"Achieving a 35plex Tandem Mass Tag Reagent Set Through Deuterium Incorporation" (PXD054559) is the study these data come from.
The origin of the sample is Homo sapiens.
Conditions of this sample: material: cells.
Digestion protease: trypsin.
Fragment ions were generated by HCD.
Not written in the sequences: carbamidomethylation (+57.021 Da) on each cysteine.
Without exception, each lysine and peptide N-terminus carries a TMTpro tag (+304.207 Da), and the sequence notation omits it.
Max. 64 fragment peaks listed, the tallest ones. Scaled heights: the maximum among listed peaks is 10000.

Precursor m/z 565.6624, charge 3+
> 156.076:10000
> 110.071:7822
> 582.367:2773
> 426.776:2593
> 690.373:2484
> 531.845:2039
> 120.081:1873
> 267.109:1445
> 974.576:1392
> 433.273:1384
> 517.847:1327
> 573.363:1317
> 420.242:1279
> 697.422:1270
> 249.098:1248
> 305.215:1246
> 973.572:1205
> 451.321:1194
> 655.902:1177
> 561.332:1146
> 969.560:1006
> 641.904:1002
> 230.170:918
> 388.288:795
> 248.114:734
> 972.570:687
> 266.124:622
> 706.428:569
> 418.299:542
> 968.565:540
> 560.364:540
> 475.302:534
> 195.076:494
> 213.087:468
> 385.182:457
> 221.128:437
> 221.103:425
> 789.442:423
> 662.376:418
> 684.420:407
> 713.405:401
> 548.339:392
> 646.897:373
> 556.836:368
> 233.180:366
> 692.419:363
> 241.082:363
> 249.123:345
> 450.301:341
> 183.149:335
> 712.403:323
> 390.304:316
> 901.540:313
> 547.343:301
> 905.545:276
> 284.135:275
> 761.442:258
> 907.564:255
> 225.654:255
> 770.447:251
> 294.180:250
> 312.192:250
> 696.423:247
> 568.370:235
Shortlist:
#1 DKPITFTQH: confident
Modifications: only the fixed ones
Elemental formula: C65[13C]14H125N15[15N]4O21
Monoisotopic mass: 1693.9649 Da
Share of listed intensity explained: 60%
Bond coverage: 8 of 8
Order taken from the database: none
Peak assignments: 156.076 -> y1, 284.135 -> y2, 385.182 -> y3, 420.242 -> b1, 426.776 -> b2^2+, 475.302 -> b3^2+, 531.845 -> b4^2+, 582.367 -> b5^2+, 655.902 -> b6^2+, 706.428 -> b7^2+, 770.447 -> b8^2+, 266.124 -> y2-H2O, 267.109 -> y2-NH3, 573.363 -> b5-H2O^2+, 646.897 -> b6-H2O^2+, 697.422 -> b7-H2O^2+, 761.442 -> b8-H2O^2+, 221.128 -> internal TF-CO, 249.123 -> internal TF, 294.180 -> internal PIT-H2O, 312.192 -> internal PIT, 110.071 -> immonium H, 120.081 -> immonium F, 305.215 -> intact tag